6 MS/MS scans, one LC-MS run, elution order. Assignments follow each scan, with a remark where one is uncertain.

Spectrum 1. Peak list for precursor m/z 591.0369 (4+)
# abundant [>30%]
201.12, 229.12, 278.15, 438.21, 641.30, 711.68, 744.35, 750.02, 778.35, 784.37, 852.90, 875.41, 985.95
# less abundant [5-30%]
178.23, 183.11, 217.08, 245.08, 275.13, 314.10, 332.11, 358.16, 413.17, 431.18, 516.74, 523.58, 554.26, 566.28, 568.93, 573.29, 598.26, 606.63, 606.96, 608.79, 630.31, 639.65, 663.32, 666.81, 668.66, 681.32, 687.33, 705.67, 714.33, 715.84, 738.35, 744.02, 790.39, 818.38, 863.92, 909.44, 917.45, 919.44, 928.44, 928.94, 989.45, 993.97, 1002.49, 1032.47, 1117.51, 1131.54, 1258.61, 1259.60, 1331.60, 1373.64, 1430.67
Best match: IDESVLHHVDVQNPHSFEMK
Match confidence: 0.99
Ions assigned: 201.12 a2; 217.08 ES internal; 229.12 b2; 245.08 DE internal; 275.13 HH internal; 278.15 y2; 314.10 DES-H2O internal; 332.11 DES internal; 358.16 b3; 431.18 DESV internal; 438.21 y7^2; 554.26 y4; 568.93 y14^3; 598.26 PHSFE internal; 606.63 y15^3; 606.96 y15^3 13C; 608.79 y10^2; 639.65 y16^3; 641.30 y5; 668.66 y17^3; 711.68 y18^3; 715.84 y12^2; 750.02 y19^3; 778.35 y6; 784.37 y13^2; 852.90 y14^2; 875.41 y7; 909.44 y15^2; 989.45 y8; 993.97 y17-NH3^2; 1002.49 y17^2; 1117.51 y9; 1331.60 y11; 1430.67 y12

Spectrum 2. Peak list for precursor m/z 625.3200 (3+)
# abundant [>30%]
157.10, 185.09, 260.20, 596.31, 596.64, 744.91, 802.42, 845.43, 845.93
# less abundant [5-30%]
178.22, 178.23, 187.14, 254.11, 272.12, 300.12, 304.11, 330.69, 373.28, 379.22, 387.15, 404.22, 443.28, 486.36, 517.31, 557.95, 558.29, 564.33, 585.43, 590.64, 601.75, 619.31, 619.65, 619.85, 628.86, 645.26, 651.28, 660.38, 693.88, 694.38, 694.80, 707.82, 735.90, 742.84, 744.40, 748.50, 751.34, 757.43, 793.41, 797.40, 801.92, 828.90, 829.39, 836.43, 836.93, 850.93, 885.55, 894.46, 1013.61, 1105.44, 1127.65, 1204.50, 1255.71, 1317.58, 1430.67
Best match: SPSDTMQNQHYVLLLK
Match confidence: 0.99
Ions assigned: 157.10 a2; 185.09 b2; 187.14 y3^2; 254.11 b3-H2O; 260.20 y2; 272.12 b3; 300.12 PSD internal; 304.11 SDT internal; 373.28 y3; 387.15 b4; 443.28 y7^2; 486.36 y4; 564.33 y9^2; 585.43 y5; 596.31 y15^3; 596.64 y15^3 13C; 619.31 precursor-H2O^3; 619.65 precursor-NH3^3; 619.85 y10-NH3^2; 645.26 b11^2; 693.88 y11^2; 694.38 y11^2 13C; 694.80 b12^2; 735.90 y12-NH3^2; 744.40 y12^2; 744.91 y12^2 13C; 748.50 y6; 751.34 b13^2; 793.41 y13-NH3^2; 801.92 y13^2; 802.42 y13^2 13C; 836.43 y14-H2O^2; 836.93 y14-NH3^2; 845.43 y14^2; 845.93 y14^2 13C; 885.55 y7; 1013.61 y8; 1127.65 y9; 1255.71 y10

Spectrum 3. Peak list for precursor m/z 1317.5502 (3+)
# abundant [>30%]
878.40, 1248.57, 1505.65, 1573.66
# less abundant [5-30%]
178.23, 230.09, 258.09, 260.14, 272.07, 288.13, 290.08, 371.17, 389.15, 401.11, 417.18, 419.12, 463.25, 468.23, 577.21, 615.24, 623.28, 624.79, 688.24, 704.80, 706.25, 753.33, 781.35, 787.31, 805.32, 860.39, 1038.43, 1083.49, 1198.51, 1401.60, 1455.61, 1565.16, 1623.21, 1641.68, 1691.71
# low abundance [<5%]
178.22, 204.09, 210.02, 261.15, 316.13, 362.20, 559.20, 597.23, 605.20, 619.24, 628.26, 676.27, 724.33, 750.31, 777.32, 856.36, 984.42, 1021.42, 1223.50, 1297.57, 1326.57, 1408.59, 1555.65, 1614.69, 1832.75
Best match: TWEC(cam)EVPSC(cam)PREEQVDQEGEPC(cam)PLC(cam)PGTC(cam)TTGGK
Match confidence: 0.99
Ions assigned: 230.09 C(cam)P-CO internal; 258.09 C(cam)P internal; 260.14 a2; 261.15 y3; 272.07 EC(cam)-H2O internal; 288.13 b2; 290.08 EC(cam) internal; 316.13 WE internal; 362.20 y4; 371.17 C(cam)PL internal; 389.15 C(cam)EV internal; 401.11 EC(cam)E-H2O internal; 417.18 b3; 419.12 EC(cam)E internal; 463.25 y5; 468.23 PC(cam)PL internal; 559.20 b4-H2O; 577.21 b4; 605.20 WEC(cam)E internal; 623.28 y6; 624.79 y12^2; 628.26 PC(cam)PLC(cam) internal; 688.24 b5-H2O; 704.80 y13^2; 706.25 b5; 724.33 y7; 753.33 y14^2; 777.32 a6; 781.35 y8; 787.31 b6-H2O; 805.32 b6; 860.39 y9-H2O; 878.40 y9; 1038.43 y10; 1223.50 b20^2; 1248.57 y12; 1401.60 y25^2; 1408.59 y13; 1505.65 y14; 1565.16 y28-NH3^2; 1573.66 y28^2; 1614.69 y29-NH3^2; 1623.21 y29^2; 1691.71 y16

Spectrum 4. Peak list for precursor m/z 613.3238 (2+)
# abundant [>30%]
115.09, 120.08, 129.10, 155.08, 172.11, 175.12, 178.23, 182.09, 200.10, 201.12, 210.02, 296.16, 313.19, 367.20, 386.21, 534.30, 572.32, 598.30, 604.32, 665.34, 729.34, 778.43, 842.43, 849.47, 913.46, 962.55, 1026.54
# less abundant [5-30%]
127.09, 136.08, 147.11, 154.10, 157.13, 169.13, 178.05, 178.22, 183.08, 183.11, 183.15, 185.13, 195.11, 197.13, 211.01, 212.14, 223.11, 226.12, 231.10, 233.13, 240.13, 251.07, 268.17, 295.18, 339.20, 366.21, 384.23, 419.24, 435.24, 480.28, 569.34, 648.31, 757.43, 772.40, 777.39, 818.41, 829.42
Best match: QALALMYLM(ox)R
Match confidence: 0.98
Ions assigned: 136.08 immonium Y; 172.11 a2; 175.12 y1; 182.09 b2-H2O; 183.08 b2-NH3; 200.10 b2; 295.18 b3-H2O; 296.16 b3-NH3; 313.19 b3; 366.21 b4-H2O; 367.20 b4-NH3; 384.23 b4; 435.24 y3; 480.28 b5-NH3; 534.30 y4-CH4SO; 598.30 y4; 604.32 precursor-H2O^2; 665.34 y5-CH4SO; 729.34 y5; 778.43 y6-CH4SO; 842.43 y6; 849.47 y7-CH4SO; 913.46 y7; 962.55 y8-CH4SO; 1026.54 y8

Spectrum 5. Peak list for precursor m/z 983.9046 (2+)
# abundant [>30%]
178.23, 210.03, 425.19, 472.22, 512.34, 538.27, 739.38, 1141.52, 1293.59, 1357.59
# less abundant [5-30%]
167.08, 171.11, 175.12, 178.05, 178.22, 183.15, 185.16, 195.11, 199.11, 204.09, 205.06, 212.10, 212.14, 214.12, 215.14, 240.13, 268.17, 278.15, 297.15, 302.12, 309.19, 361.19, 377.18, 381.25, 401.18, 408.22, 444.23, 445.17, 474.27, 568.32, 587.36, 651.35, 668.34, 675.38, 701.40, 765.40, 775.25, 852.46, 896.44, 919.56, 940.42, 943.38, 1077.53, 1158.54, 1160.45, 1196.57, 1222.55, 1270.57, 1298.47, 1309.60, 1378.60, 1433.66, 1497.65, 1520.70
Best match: GSSSSGM(ox)SENMMNM(ox)LLMK
Match confidence: 0.85
Other contenders: GSSSSGM(ox)SENMMNMLLM(ox)K (confidence 0.05)
These differ only in where the modification sits.
Ions assigned for the first candidate: 278.15 y2; 445.17 b6-H2O; 587.36 y5-CH4SO; 651.35 y5; 701.40 y6-CH4SO; 765.40 y6; 896.44 y7; 1077.53 y9-CH4SO; 1141.52 y9; 1270.57 y10; 1293.59 y11-CH4SO; 1357.59 y11; 1497.65 y13-CH4SO

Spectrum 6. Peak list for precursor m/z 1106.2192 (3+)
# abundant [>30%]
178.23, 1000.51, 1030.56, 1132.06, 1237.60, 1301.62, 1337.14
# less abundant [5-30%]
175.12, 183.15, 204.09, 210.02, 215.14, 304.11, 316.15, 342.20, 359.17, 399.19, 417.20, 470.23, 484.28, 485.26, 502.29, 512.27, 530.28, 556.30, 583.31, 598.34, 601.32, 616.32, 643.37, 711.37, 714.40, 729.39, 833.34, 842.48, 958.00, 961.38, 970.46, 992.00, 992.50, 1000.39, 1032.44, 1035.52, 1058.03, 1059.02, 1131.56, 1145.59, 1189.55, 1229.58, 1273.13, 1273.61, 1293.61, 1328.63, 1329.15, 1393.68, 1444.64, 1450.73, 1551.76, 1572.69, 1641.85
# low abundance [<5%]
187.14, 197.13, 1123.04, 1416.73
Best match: unassigned

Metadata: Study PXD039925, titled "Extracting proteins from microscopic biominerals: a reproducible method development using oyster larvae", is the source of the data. Biological source: Magallana hongkongensis. The sample: material: larval shell; time: larva. The digesting enzyme was trypsin. The instrument was Orbitrap Fusion Lumos, and the fragmentation method was HCD.